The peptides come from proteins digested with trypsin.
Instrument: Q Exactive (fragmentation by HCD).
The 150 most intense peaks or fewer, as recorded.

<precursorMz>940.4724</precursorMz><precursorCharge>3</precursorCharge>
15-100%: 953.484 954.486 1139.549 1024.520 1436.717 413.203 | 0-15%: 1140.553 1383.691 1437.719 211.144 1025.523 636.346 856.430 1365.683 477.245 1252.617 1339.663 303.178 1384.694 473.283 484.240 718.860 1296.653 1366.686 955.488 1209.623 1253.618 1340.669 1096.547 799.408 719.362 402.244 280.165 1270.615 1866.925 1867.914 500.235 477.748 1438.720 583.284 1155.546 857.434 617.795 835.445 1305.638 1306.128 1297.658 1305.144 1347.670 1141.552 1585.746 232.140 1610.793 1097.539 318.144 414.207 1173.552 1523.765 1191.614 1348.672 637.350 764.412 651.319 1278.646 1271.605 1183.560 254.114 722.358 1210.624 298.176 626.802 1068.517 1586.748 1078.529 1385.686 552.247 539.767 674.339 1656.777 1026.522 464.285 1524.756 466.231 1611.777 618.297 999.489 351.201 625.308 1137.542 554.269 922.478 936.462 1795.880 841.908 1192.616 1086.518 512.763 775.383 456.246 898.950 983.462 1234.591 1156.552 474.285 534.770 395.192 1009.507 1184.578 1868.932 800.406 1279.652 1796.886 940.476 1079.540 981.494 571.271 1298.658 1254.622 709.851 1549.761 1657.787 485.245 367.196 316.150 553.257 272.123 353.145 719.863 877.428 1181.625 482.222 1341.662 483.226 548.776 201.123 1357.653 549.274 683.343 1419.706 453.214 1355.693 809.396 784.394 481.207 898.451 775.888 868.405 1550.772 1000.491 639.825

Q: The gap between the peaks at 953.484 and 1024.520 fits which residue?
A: Delta = 71.036; match: alanine (A) (residue mass 71.037).

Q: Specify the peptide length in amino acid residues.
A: 28 residues.

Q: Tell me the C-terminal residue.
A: That is arginine (R).

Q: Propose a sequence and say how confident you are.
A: LPPGVYHASSSLSSPSLDAPGYYAVAGR
Estimated confidence: very strong, 99%

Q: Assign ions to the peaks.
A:
201.123  int. SL
211.144  b2
232.140  y2
254.114  int. SSP-H2O
272.123  int. SSP
280.165  int. PSL-H2O
298.176  int. PSL
303.178  y3
316.150  int. SLD
318.144  int. PGY
351.201  int. PPGV
402.244  y4
413.203  int. PSLD
414.207  int. PSLD isotope
464.285  b5
473.283  y5
474.285  y5 isotope
477.245  y9^2+
477.748  y9^2+ isotope
481.207  int. PGYY
484.240  int. PSLDA
485.245  int. PSLDA isotope
512.763  y10^2+
539.767  b11-H2O^2+
548.776  b11^2+
549.274  b11^2+ isotope
552.247  int. PGYYA
554.269  int. PGVYH
625.308  int. PGVYHA
636.346  y6
637.350  y6 isotope
639.825  b13-H2O^2+
683.343  b14-H2O^2+
709.851  y14-H2O^2+
718.860  y14^2+
719.362  y14^2+ isotope
719.863  y14^2+ 2nd isotope
764.412  b7
775.383  b16-H2O^2+
775.888  b16-H2O^2+ isotope
784.394  b16^2+
799.408  y7
800.406  y7 isotope
835.445  b8
856.430  y8
857.434  y8 isotope
898.451  b18^2+
898.950  b18^2+ isotope
922.478  b9
936.462  y9-NH3
940.476  prec^3+
953.484  y9
954.486  y9 isotope
955.488  y9 2nd isotope
1009.507  b10
1024.520  y10
1025.523  y10 isotope
1026.522  y10 2nd isotope
1078.529  b11-H2O
1079.540  b11-H2O isotope
1096.547  b11
1139.549  y11
1140.553  y11 isotope
1141.552  y11 2nd isotope
1181.625  a12
1191.614  b12-H2O
1192.616  b12-H2O isotope
1209.623  b12
1210.624  b12 isotope
1278.646  b13-H2O
1279.652  b13-H2O isotope
1296.653  b13
1297.658  b13 isotope
1298.658  b13 2nd isotope
1305.144  y26^2+
1305.638  y26^2+ isotope
1339.663  y13
1340.669  y13 isotope
1341.662  y13 2nd isotope
1355.693  a14
1365.683  b14-H2O
1366.686  b14-H2O isotope
1383.691  b14
1384.694  b14 isotope
1385.686  b14 2nd isotope
1436.717  y14
1437.719  y14 isotope
1438.720  y14 2nd isotope
1549.761  b16-H2O
1550.772  b16-H2O isotope
1610.793  y16
1795.880  b18
1796.886  b18 isotope
1866.925  b19
1867.914  b19 isotope
1868.932  b19 2nd isotope

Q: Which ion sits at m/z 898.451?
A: The peak at m/z 898.451 is assigned to b18^2+, which represents the first 18 residues (LPPGVYHASSSLSSPSLD), charge 2+.

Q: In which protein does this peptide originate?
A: Uncharacterized protein (LtaPh_0805500, A0A640KEM1, Leishmania tarentolae), residues 146 to 173.